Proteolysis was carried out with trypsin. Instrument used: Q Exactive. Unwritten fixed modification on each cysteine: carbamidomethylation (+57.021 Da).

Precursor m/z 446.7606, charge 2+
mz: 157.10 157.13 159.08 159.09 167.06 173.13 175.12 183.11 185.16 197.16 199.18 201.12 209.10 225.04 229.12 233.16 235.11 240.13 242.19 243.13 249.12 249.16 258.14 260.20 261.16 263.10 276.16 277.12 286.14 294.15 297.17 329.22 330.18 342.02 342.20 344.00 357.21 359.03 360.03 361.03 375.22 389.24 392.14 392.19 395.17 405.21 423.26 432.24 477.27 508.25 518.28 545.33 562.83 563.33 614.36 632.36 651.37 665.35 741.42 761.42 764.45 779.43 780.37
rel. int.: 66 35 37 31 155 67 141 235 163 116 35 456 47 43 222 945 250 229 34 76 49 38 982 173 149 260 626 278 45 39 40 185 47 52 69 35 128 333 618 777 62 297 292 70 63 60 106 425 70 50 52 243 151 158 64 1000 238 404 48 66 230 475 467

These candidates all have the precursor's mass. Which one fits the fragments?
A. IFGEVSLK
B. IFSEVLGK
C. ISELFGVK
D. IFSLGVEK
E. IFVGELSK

IFSLGVEK, labeled D. Matched b and y ions stand at 4 for A, 4 for B, 2 for C, 7 for D and 3 for E.

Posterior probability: 0.99
Annotation:
a2: 233.16
y2-18: 258.14
b2: 261.16
y2: 276.16
GVE internal: 286.14
b3-18: 330.18
y3-18: 357.21
y3: 375.22
FSLG internal: 405.21
y4: 432.24
y5: 545.33
y6: 632.36
y7-18: 761.42
y7: 779.43
Looks chimeric with: LDFEIEK, 2+, precursor 447.23. Ions: b2 229.12, y3 389.24, y4 518.28, y5 665.35, y6 780.37